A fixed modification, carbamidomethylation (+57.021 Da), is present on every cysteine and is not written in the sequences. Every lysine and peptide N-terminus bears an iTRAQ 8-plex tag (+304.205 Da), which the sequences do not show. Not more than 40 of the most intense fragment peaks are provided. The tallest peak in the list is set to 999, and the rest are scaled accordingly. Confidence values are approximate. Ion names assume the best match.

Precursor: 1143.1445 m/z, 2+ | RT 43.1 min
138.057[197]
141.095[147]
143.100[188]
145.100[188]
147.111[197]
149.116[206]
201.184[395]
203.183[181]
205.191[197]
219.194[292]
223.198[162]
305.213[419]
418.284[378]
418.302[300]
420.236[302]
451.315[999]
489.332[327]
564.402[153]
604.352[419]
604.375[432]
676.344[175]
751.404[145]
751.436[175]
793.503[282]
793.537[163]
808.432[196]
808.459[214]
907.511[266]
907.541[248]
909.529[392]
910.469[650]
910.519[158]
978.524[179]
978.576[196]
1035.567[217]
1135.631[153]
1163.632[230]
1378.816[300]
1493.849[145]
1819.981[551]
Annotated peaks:
451.315,y1 +K
564.402,y2 +I
793.503,y4 +TQ
418.302,b1 +L
489.332,b2 +A
604.352,b3 +D
751.436,b4 +F
808.459,b5 +G
907.511,b6 +V
978.576,b7 +A
1035.567,b8 +G
1163.632,b9 +Q
1135.631,a9
305.213,cleaved tag
Peptide candidates:
1) LADFGVAGQLTDTQIK 0.99
Modifications: only the fixed ones; Formula: C88[13C]14H169N25[15N]2O31; Monoisotopic mass: 2284.2888 Da; Mass error: -6.3 ppm; Backbone bonds with an ion: 12 of 15; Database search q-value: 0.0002; Neutral mass: 2284.274 Da

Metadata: The sample material stems from Felis catus. Protein cleavage by trypsin. The data come from TripleTOF 5600.